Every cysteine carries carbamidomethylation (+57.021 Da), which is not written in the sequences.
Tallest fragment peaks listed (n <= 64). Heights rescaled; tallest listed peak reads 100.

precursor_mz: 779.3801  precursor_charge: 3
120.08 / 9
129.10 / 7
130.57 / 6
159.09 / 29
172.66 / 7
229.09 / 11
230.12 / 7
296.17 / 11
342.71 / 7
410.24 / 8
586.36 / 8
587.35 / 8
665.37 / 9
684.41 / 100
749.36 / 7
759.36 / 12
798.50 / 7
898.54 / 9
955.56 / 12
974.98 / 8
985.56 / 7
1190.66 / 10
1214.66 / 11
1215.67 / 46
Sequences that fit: {"AECTFITQEWDGTIPALQAGK": "uncertain"}
Neutral mass: 2335.118 Da
Interpreted peaks:
immonium F 120.08
y1-H2O+ 129.10
immonium W 159.09
y7++ 342.71
internal PALQ 410.24
y6+ 587.35
y7+ 684.41
y9+ 898.54
y10+ 955.56

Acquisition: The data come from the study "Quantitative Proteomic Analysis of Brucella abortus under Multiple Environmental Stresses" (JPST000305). Sample from Brucella abortus. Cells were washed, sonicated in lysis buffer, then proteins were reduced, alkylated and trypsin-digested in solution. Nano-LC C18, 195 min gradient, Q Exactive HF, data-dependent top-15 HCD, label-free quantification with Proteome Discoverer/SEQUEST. Conditions of this sample: strain: 104-M; material: cells. The digesting enzyme was trypsin.